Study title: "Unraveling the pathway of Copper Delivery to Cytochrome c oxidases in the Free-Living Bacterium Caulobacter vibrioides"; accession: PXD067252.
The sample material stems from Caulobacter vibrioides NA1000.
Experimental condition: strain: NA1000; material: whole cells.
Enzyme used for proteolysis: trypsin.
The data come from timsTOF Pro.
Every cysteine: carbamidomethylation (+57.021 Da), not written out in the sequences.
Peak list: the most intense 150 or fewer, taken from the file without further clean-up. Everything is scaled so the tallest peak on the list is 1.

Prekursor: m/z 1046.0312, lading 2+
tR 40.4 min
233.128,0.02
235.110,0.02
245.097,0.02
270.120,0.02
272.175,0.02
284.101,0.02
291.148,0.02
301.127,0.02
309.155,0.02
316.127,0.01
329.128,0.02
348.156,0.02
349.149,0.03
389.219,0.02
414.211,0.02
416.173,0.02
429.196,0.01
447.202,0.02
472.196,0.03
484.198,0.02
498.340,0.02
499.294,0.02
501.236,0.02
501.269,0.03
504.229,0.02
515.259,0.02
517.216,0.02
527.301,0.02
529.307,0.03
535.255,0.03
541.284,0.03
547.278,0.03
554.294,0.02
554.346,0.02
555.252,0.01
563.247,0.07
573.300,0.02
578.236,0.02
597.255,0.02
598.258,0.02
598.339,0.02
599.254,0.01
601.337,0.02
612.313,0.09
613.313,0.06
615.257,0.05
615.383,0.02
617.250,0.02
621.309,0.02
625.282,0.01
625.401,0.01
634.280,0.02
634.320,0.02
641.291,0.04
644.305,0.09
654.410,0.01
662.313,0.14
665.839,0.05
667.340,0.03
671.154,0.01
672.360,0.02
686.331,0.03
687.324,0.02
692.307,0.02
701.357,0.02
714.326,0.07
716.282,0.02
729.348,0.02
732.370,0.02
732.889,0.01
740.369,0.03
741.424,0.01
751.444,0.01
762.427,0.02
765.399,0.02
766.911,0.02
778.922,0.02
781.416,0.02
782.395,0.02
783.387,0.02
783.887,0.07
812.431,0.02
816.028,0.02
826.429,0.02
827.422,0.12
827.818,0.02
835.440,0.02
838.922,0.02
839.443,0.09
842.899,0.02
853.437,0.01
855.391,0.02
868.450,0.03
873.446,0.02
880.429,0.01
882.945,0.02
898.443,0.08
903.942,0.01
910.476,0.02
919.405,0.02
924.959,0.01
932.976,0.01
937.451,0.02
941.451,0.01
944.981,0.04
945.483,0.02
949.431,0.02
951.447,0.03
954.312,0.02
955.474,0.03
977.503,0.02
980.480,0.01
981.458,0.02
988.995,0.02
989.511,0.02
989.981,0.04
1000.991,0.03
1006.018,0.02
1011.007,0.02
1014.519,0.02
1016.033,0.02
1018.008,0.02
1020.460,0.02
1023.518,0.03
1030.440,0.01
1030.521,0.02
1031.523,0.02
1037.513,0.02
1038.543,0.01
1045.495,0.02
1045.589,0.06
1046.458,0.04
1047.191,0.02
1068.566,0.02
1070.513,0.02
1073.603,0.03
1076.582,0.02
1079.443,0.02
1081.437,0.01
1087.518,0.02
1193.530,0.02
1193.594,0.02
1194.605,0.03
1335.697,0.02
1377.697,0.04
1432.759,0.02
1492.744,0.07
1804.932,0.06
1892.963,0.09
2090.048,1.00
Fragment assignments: 389.219: y3; 615.383: y5; 762.427: y6; 1193.594: y10; 1377.697: y12; 1804.932: y16; 615.257: b6; 714.326: b7; 827.422: b8; 898.443: b9; 955.474: b10; 765.399: y14-H2O^2+; 597.255: b6-H2O; 880.429: b9-H2O; 937.451: b10-H2O; 686.331: a7; 1037.513: p-NH3^2+; 1194.605: y10 isotope
Best match: AQSPCAVLAGPYNM(+15.99)ILVDR
Certainty: 90%
Also possible: none found
Molecular formula: C90H147N25O28S2 | Share of listed intensity explained: 14% | Bonds covered: 9 of 18 | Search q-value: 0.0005 | Species: Caulobacter vibrioides | Observed mass: 2090.048 Da